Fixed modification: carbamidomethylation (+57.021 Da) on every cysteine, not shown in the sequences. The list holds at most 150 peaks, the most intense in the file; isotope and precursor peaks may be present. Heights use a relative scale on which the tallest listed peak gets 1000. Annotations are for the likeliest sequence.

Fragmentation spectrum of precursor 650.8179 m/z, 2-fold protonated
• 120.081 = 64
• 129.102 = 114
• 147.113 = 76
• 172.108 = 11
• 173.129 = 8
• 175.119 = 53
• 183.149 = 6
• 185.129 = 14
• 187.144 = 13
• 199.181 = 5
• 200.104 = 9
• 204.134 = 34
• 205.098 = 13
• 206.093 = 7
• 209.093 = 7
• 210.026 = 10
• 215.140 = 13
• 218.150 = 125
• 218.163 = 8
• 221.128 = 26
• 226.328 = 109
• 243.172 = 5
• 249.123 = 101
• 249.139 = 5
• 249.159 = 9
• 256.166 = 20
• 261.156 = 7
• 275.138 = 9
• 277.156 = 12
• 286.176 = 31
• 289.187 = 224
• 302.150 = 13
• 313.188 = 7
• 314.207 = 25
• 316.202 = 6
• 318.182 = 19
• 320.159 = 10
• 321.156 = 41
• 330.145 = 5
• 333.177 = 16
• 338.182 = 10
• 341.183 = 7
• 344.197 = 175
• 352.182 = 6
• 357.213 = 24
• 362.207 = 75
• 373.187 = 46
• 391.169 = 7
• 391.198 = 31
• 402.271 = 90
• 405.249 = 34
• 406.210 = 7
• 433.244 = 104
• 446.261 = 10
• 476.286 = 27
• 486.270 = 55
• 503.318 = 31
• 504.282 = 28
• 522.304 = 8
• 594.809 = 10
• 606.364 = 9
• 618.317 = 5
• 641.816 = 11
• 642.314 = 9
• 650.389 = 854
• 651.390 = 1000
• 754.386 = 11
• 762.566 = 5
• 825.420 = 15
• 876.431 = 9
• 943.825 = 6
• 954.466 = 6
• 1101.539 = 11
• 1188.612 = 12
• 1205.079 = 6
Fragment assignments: y1 147.113; y2 261.156; y6 754.386; y7 825.420; y8 954.466; y9 1101.539; b2 200.104; y1-H2O 129.102; b3-NH3 330.145; a2 172.108; precursor-H2O++ 641.816; imm F 120.081; precursor-H2O++ isotope 642.314
Top hit: QAFEADIQHNK
Certainty: very likely
Lower-ranked matches: none found
Elemental formula: C56H85N17O19
Share of listed intensity explained: 9%
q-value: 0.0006
Protein: MAGUK p55 subfamily member 3 (Mpp3, O88954)
Precursor neutral mass: 1299.621 Da
Residues the ladder does not order: Q1-A2, D6-H9

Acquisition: This sample is of Rattus norvegicus origin. The study asks how androgen deprivation by orchiectomy changes the visual cortex proteome of male Brown Norway rats. It also tests whether brain-targeted estradiol delivery from DHED prodrug eye drops reverses these changes. The discovery comparison is intact (naive) versus orchiectomized rats, n=5 each; a second set compares orchiectomized rats given DHED or vehicle eye drops for 21 days. Conditions of this sample: strain: Brown Norway; material: visual cortex; treatment: orchiectomy. The digest was prepared with trypsin. MS instrument: Orbitrap Exploris 480.